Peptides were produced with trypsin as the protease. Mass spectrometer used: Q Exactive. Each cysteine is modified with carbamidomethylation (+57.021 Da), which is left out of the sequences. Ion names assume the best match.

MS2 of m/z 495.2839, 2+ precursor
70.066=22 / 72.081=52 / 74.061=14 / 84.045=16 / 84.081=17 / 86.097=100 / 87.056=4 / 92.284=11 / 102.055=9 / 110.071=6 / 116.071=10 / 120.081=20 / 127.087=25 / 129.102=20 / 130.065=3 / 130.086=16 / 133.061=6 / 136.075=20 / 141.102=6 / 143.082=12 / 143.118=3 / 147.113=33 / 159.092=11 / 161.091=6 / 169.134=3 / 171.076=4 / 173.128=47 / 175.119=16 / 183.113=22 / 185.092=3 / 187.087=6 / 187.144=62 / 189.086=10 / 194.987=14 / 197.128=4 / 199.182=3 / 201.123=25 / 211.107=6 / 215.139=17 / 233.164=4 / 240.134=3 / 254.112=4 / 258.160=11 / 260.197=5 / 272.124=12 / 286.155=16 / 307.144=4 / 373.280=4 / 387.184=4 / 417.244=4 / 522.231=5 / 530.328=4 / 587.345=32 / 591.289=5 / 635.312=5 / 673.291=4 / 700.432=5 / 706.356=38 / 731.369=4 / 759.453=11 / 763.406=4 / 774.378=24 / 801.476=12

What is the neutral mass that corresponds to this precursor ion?
Neutral mass: 988.553 Da; formula: (m/z − 1.00728) × 2.

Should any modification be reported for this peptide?
No, nothing to report.

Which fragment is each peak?
74.061 imm(T); 84.045 imm(E-H2O); 86.097 imm(L/I); 102.055 imm(E); 161.091 a2; 171.076 b2-H2O; 175.119 y1; 189.086 b2; 272.124 b3-H2O; 417.244 y3; 530.328 y4; 587.345 y5; 700.432 y6; 801.476 y7

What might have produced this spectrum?
STTIGLIER
Assignment confidence: high, 99%

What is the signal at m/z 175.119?
That peak, m/z 175.119, is y1: the last residue (R), charge 1+.

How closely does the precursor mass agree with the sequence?
The theoretical value, m/z 495.2849, yields a relative error of -2.1 ppm.

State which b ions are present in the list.
b2.